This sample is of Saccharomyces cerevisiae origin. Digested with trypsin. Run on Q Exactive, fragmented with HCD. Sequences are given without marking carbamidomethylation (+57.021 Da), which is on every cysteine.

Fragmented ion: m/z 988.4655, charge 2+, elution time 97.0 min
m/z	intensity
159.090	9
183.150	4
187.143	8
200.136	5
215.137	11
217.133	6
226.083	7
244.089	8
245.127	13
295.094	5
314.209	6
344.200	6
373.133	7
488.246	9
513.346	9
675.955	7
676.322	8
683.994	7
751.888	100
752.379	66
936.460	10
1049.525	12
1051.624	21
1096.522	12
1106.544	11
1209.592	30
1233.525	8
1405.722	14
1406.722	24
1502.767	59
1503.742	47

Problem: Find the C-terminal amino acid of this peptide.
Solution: The residue is arginine (R).

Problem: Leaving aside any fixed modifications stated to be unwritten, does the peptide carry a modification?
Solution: No, none.

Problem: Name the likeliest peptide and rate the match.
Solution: QDETPPVLCFLSTSPER
Certainty: high

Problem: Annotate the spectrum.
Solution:
  226.083 b2-H2O
  244.089 b2
  373.133 b3
  488.246 y4
  676.322 y6
  751.888 y13++
  936.460 y8
  1096.522 y9
  1209.592 y10
  1405.722 y12
  1502.767 y13

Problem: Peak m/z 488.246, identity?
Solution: The ion at m/z 488.246 is y4, corresponding to the last 4 residues (SPER), charge 1+.

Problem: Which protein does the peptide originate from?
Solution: Aminodeoxychorismate synthase (ABZ1, P37254), residues 565 to 581.

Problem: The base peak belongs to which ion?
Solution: The peak at m/z 751.888 is assigned to y13++, which represents the last 13 residues (PPVLCFLSTSPER), charge 2+.